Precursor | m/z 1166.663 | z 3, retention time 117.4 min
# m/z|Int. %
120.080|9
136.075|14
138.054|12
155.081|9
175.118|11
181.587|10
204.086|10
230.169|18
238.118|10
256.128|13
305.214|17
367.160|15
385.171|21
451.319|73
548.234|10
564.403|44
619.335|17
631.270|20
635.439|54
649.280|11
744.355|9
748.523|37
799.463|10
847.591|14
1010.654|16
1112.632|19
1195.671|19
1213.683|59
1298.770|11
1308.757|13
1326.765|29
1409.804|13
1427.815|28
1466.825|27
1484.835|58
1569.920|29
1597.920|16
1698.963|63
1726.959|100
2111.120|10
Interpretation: (tmtpro)-PRPGVTEATITGLEPGTEYTIYVIALK(tmtpro), favoured, 70% or (tmtpro)-RPPGVTEATITGLEPGTEYTIYVIALK(tmtpro), outside chance, 30%
These differ by one swap of neighbours.
Peaks accounted for under the best match:
- y1, 451.319
- y2, 564.403
- y3, 635.439
- y4, 748.523
- y5, 847.591
- y6, 1010.654
- b8, 1112.632
- b9, 1213.683
- b10, 1326.765
- b11, 1427.815
- b12, 1484.835
- b13, 1597.920
- b13^2, 799.463
- b14, 1726.959
- b18, 2111.120
- b9-18, 1195.671
- b10-18, 1308.757
- b11-18, 1409.804
- b12-18, 1466.825
- a10, 1298.770
- a13, 1569.920
- a14, 1698.963
- internal PG, 155.081
- internal PGT-18, 238.118
- internal PGT, 256.128
- internal EPGT, 385.171
- internal PGTEY, 548.234
- internal PGTEYT, 649.280
- immonium Y, 136.075
- cleaved tag, 305.214

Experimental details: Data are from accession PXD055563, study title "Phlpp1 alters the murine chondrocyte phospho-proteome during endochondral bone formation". The sample was taken from Mus musculus. Sample details: material: chondrocytes; extract: total protein (unenriched); fraction: 11. The proteins were cleaved with trypsin. The mass spectrometer was Orbitrap Fusion Lumos.